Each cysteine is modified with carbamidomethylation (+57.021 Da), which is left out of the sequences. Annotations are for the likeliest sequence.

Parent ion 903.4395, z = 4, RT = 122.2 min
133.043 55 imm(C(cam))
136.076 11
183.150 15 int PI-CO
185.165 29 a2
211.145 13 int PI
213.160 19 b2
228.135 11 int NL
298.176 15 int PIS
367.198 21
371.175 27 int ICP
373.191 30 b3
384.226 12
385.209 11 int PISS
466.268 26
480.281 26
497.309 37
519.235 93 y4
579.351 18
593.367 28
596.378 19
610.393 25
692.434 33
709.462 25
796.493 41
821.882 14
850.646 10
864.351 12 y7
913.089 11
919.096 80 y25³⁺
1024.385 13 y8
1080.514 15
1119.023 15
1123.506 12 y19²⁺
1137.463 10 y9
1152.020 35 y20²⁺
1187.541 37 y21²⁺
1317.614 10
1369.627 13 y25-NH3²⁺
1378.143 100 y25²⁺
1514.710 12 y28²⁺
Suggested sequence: VICPISSVPGNLAGPTQLRGSHTMLCTEDPCSR - 0.90
Elemental formula: C149H248N46O50S4
Theoretical neutral mass: 3609.7160 Da
Cleavages seen: 11 of 32
Protein match: Desmoglein-3 (DSG3, P32926)
Position in protein: 965-997
Taxon: Homo sapiens
Neutral mass: 3609.729 Da
Residues whose order the peaks leave open: V1-I2, P4-I5, S6-V8, P9-L12, P15-M24, T27-D29, P30-R33

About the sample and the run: The biological source of the sample is Homo sapiens. The protease here was trypsin. These are HCD spectra.